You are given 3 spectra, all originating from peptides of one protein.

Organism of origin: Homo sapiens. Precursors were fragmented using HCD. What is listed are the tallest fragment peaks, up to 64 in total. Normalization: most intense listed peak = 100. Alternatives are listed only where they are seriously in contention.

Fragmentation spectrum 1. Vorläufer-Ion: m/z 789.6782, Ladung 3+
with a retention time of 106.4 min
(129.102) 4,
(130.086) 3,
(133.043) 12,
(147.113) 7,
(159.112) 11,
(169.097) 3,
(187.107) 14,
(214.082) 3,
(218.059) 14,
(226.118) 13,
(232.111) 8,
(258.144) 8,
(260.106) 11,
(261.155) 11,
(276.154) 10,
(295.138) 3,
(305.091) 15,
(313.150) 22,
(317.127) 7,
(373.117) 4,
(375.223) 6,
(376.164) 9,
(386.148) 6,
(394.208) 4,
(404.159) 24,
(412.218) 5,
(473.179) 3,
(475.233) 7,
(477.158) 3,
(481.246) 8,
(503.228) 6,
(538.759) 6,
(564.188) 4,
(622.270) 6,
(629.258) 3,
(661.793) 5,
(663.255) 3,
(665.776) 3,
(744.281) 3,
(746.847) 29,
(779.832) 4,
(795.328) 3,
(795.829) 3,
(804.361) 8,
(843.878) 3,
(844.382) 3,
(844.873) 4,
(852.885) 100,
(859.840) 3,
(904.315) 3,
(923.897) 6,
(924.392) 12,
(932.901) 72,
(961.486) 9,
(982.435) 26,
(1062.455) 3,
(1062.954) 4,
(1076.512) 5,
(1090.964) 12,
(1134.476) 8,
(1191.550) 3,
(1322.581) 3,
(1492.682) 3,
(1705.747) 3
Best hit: VSGC[Carbamidomethyl]VC[Carbamidomethyl]PDGLMDDGRGGC[Carbamidomethyl]VVEK [high]
Peaks accounted for:
147.113: y1
276.154: y2
375.223: y3
961.486: y9
481.246: y9^2
1076.512: y10
538.759: y10^2
1191.550: y11
1322.581: y12
661.793: y12^2
1492.682: y14
746.847: y14^2
804.361: y15^2
852.885: y16^2
932.901: y17^2
982.435: y18^2
1062.455: y19^2
1090.964: y20^2
1134.476: y21^2
187.107: b2
404.159: b4
503.228: b5
663.255: b6
129.102: y1-18
130.086: y1-17
258.144: y2-18
843.878: y16-18^2
923.897: y17-18^2
924.392: y17-17^2
169.097: b2-18
226.118: b3-18
386.148: b4-18
159.112: a2
376.164: a4
475.233: a5
218.059: internal-GC[Carbamidomethyl]
232.111: internal-C[Carbamidomethyl]V-28
260.106: internal-C[Carbamidomethyl]V
305.091: internal-SGC[Carbamidomethyl]
317.127: internal-GC[Carbamidomethyl]V
373.117: internal-C[Carbamidomethyl]PD
477.158: internal-GC[Carbamidomethyl]VC[Carbamidomethyl]
629.258: internal-PDGLMD
133.043: imm C(cam)
844.382: y16-18^2+i
1062.954: y19^2+i

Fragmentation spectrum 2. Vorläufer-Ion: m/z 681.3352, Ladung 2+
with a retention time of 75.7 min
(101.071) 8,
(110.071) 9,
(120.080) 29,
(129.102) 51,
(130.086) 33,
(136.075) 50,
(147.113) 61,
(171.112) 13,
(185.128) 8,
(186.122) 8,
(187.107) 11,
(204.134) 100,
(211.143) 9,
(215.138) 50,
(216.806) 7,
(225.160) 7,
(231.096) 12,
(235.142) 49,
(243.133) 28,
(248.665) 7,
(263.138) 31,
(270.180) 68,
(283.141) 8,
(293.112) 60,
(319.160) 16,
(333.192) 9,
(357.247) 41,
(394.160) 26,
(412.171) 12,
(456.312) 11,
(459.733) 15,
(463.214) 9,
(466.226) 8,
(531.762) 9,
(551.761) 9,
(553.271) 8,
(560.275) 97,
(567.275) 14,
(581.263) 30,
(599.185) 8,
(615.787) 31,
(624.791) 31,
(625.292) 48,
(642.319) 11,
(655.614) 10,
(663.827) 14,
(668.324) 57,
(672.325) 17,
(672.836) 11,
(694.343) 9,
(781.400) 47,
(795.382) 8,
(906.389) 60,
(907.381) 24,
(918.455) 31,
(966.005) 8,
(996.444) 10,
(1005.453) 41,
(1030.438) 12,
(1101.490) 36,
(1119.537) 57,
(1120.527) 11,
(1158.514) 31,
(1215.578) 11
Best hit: LEGGSHITTFDGK [high]
Peaks accounted for:
147.113: y1
204.134: y2
319.160: y3
466.226: y4
567.275: y5
668.324: y6
781.400: y7
918.455: y8
459.733: y8^2
531.762: y10^2
1119.537: y11
560.275: y11^2
624.791: y12^2
243.133: b2
581.263: b6
694.343: b7
1215.578: b12
129.102: y1-18
130.086: y1-17
186.122: y2-18
187.107: y2-17
551.761: y11-17^2
615.787: y12-18^2
215.138: a2
553.271: a6
672.325: parent-18^2
672.836: parent-17^2
110.071: imm H
120.080: imm F

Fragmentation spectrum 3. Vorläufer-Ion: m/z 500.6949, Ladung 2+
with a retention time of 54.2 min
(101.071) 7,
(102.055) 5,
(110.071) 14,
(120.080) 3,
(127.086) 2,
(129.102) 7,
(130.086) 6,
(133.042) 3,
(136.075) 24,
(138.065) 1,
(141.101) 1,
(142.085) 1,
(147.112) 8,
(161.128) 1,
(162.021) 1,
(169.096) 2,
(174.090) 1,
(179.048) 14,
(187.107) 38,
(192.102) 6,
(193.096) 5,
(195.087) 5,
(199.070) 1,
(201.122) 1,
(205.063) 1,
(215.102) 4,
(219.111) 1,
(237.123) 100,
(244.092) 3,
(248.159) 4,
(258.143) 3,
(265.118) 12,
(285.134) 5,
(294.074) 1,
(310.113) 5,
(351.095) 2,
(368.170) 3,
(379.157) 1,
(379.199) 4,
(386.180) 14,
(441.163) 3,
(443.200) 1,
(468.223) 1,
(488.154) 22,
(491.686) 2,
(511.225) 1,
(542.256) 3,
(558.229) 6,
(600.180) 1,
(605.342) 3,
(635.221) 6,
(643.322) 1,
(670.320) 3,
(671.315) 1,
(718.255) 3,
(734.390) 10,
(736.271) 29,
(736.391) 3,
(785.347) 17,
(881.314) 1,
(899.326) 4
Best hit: TYTFHGDC[Carbamidomethyl] [high]
Peaks accounted for:
179.048: y1
294.074: y2
351.095: y3
488.154: y4
635.221: y5
736.271: y6
899.326: y7
265.118: b2
718.255: y6-18
881.314: y7-18
441.163: y7-18^2
237.123: a2
491.686: parent-18^2
195.087: internal-HG
285.134: internal-FH
310.113: internal-HGD
368.170: internal-TFH-18
386.180: internal-TFH
443.200: internal-TFHG
110.071: imm H
120.080: imm F
133.042: imm C(cam)
136.075: imm Y

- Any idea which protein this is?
  Mucin-2 (MUC2, Q02817).